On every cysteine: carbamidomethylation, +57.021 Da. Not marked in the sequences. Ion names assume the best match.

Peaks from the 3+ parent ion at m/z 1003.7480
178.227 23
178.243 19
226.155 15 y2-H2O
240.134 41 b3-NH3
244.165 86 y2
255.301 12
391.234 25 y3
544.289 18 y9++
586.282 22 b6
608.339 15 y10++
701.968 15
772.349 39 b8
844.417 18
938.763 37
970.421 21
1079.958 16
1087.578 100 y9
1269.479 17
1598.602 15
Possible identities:
* KGAAEEADS[+79.9663]EDS[+79.9663]DAEEKPVKQEDFPK, strong
Theoretical neutral mass: 3008.2213 Da | Precursor error: +0.3 ppm | Intensity explained: 65% | Bond coverage: 6 of 25 | From protein: Tuftelin-interacting protein 11 (Tfip11, Q9ERA6) | Protein's organism: Mus musculus | Order taken from the database: K1-E6, A7-D8, S9-E16, P18-D23, P25-K26

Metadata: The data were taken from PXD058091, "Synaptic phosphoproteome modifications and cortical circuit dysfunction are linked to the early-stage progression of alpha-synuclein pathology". Species: Mus musculus. Sample details: strain: C57; material: sensorimotor cortex homogenate; treatment: alpha-synuclein preformed fibrils; time: 3 months post-injection; extract: phosphopeptide enrichment (PolyMAC). Protease: trypsin. Data were collected with HCD fragmentation on Orbitrap Fusion Lumos.